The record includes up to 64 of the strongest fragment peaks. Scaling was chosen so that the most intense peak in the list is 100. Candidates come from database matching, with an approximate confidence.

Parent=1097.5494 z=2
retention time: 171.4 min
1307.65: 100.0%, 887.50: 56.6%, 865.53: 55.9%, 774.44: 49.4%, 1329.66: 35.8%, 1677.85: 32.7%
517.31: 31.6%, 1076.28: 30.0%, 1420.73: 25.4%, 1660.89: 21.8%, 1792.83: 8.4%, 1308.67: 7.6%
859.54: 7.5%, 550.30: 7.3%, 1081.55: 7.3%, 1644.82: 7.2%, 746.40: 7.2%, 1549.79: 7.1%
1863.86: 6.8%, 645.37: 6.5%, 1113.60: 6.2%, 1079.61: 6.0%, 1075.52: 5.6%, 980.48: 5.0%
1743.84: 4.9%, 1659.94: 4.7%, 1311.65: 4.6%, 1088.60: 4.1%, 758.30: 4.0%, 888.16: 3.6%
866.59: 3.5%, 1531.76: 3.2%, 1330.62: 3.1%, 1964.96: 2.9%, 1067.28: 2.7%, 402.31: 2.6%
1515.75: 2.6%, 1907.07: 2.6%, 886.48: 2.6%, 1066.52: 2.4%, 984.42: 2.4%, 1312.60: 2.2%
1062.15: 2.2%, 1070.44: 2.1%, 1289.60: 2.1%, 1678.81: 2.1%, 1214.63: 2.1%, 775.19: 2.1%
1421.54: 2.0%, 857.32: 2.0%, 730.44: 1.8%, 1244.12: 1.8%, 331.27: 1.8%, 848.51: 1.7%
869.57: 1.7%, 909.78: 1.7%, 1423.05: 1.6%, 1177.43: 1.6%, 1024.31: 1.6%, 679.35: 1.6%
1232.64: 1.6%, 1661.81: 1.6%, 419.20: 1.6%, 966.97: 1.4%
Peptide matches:
1) [TMT6plex]-TADQEIPETDWEVYLR (99%)
PTMs: a TMT 6/10/11-plex tag on the N-terminus
Elemental formula: C95[13C]4H149N22[15N]O33
Mass error: +2.3 ppm
Intensity explained: 86%
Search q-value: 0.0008
Protein match: Replication factor C subunit 3 (RFC3, P40938)
Taxon: Homo sapiens
Observed mass: 2193.084 Da
Termini: one end was not made by the enzyme
Residues whose order the peaks leave open: L15-R16
Explained peaks: y10 = 1307.65 | b6 = 887.50 | y6 = 865.53 | b5 = 774.44 | b10 = 1329.66 | y13 = 1677.85 | b3 = 517.31 | y11 = 1420.73 | y13-NH3 = 1660.89 | y14 = 1792.83 | y10 13C = 1308.67 | a6 = 859.54 | y4 = 550.30 | y8 = 1081.55 | b12 = 1644.82 | a5 = 746.40 | y12 = 1549.79 | y15 = 1863.86 | b4 = 645.37 | b8 = 1113.60 | y7 = 980.48 | b13 = 1743.84 | y13-H2O = 1659.94 | b10-H2O = 1311.65 | parent-H2O^2 = 1088.60 | y6 13C = 866.59 | y12-H2O = 1531.76 | b10 13C = 1330.62 | b2 = 402.31 | b11 = 1515.75 | b14 = 1907.07 | b7 = 984.42 | y10-H2O = 1289.60 | y13 13C = 1678.81 | b9 = 1214.63 | y11 13C = 1421.54 | b1 = 331.27 | b6-H2O = 869.57 | y5 = 679.35 | y13-NH3 13C = 1661.81

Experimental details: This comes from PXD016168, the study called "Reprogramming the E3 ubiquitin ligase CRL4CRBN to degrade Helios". Taxonomy: Homo sapiens. Sample conditions: run type: fraction series; strain: Jurkat; material: cells; health: T-cell acute lymphoblastic leukemia cell line; time: 4 hours; tmt channels: vehicle (DMSO) x3, ALV1 1 µM, ALV2 1 µM; fraction: 24. Enzyme used for proteolysis: trypsin. Spectra from Orbitrap Fusion Lumos, fragmentation method CID. Low-resolution MS/MS; allow 0.5 m/z on fragment masses.